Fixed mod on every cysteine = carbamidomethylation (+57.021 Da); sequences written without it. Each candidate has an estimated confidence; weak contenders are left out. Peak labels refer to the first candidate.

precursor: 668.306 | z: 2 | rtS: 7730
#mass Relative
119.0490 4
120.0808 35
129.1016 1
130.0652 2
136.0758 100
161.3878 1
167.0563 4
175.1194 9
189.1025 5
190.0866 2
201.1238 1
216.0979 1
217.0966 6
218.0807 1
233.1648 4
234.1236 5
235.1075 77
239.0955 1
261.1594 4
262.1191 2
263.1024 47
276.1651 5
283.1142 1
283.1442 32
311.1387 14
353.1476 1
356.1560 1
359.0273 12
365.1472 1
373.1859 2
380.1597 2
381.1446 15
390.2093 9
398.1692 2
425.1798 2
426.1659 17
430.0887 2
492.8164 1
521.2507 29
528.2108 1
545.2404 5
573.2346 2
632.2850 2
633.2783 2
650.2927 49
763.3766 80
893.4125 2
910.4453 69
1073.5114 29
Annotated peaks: 175.1194 -> y(1), 276.1651 -> y(2), 390.2093 -> y(3), 521.2507 -> y(4), 650.2927 -> y(5), 763.3766 -> y(6), 910.4453 -> y(7), 1073.5114 -> y(8), 263.1024 -> b(2), 426.1659 -> b(3), 573.2346 -> b(4), 373.1859 -> y(3)-NH3, 632.2850 -> y(5)-H2O, 893.4125 -> y(7)-NH3, 235.1075 -> a(2), 398.1692 -> a(3), 545.2404 -> a(4), 216.0979 -> internal-NT, 233.1648 -> internal-FL-CO, 261.1594 -> internal-FL, 283.1442 -> internal-FY-CO, 311.1387 -> internal-FY, 120.0808 -> immonium F, 136.0758 -> immonium Y
ID: N(deam)FYFLEMNTR (98%)
Elemental formula: C61H86N14O18S; Monoisotopic mass: 1334.5965 Da; Cleavages seen: 8 of 9; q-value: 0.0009; Source protein: Propionyl-CoA carboxylase alpha chain, mitochondrial (pcca-1, Q19842); Residues: 330-339; Neutral mass: 1334.597 Da

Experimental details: Species sampled: Caenorhabditis elegans. The sample: material: whole animals, neuronal proteins labelled by TurboID; genotype: pkc-1(nj3) loss of function; pan-neuronal TurboID; time: young adult; extract: streptavidin-enriched proteins, total peptides. Peptides were produced with trypsin as the protease. Mass spectrometer Q Exactive HF, fragmentation HCD.